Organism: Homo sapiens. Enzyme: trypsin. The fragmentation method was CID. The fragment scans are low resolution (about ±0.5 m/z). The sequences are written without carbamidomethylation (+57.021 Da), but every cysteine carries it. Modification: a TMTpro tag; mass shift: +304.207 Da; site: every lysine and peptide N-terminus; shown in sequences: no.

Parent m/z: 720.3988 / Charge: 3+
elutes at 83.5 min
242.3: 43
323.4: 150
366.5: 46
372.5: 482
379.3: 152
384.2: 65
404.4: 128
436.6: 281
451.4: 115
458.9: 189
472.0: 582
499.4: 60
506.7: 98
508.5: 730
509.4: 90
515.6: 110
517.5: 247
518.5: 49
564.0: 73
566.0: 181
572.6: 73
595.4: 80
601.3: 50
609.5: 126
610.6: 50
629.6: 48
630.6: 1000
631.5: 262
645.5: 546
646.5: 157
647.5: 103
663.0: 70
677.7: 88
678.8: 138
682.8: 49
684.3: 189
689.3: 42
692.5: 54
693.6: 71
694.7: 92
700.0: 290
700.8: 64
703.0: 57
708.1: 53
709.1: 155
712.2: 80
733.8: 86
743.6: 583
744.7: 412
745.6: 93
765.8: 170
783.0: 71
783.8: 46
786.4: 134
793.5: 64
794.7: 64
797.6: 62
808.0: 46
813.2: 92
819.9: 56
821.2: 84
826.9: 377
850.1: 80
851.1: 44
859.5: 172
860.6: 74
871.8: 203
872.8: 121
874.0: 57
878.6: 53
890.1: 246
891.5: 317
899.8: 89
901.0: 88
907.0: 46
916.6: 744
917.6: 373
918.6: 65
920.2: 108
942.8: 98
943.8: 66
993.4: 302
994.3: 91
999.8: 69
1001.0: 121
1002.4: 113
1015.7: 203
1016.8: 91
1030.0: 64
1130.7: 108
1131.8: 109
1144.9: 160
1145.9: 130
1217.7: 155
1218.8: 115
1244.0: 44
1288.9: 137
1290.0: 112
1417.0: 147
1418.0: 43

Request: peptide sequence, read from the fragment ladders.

The neutral mass is 2158.175 Da for the 3+ precursor at m/z 720.3988.

y ladder, starting at 19.018 for water plus a proton, read from the C-terminus:
y 379.3: +360.3 = a gap that this step does not resolve
y 508.5: +129.2 = E
y 645.5: +137.0 = H
y 859.5: +214.0 = a mass that would fit D + V, or L/I + T
y 916.6: +57.1 = G
y 1015.7: +99.1 = V
y 1130.7: +115.0 = D
y 1217.7: +87.0 = S
y 1288.9: +71.2 = A
Mass difference, last y ion to MH+: 870.3 = a gap that this step does not resolve

For the b series, read from the N-terminus and start from a proton (1.007):
b1 404.4: +403.4 = V with the terminal +304.21
b2 517.5: +113.1 = L/I
b3 630.6: +113.1 = L/I
b4 743.6: +113.0 = L/I
b5 871.8: +128.2 = Q
b6 942.8: +71.0 = A
b8 1144.9: +202.1 = a mass that would fit A + M, or D + S, or T + T
b9 1244.0: +99.1 = V

Combined: VLLLQASDVG[214.0]HE[360.3]. These steps give only the mass of each gap. Leu and Ile weigh the same, so both are written L.

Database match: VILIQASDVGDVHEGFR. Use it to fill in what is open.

214.0: DV, 214.095 by calculation
360.3: GFR, 360.191 by calculation
Its calculated mass is 2158.171 Da, and the precursor gives 2158.175.

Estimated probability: 0.99
Annotation:
y3 +GFR	379.3
y4 +E	508.5
y5 +H	645.5
y5++	323.4
y7 +DV	859.5
y8 +G	916.6
y8++	458.9
y9 +V	1015.7
y10 +D	1130.7
y10++	566.0
y11 +S	1217.7
y11++	609.5
y12 +A	1288.9
y14++ +IQ	765.8
y16++ +IL	878.6
b1 +V	404.4
b2 +I	517.5
b3 +L	630.6
b4 +I	743.6
b4++	372.5
b5 +Q	871.8
b6 +A	942.8
b6++	472.0
b8 +SD	1144.9
b9 +V	1244.0
b13++	826.9
b14++ +E	891.5
b16++ +GF	993.4
y15-H2O++	813.2
b8-H2O++	564.0
y4 13C	509.4
b2 13C	518.5
b3 13C	631.5
y5 13C	646.5
y7 13C	860.6
b5 13C	872.8
y8 13C	917.6
b6 13C	943.8
y9 13C	1016.8
b8 13C	1145.9
y11 13C	1218.8
y12 13C	1290.0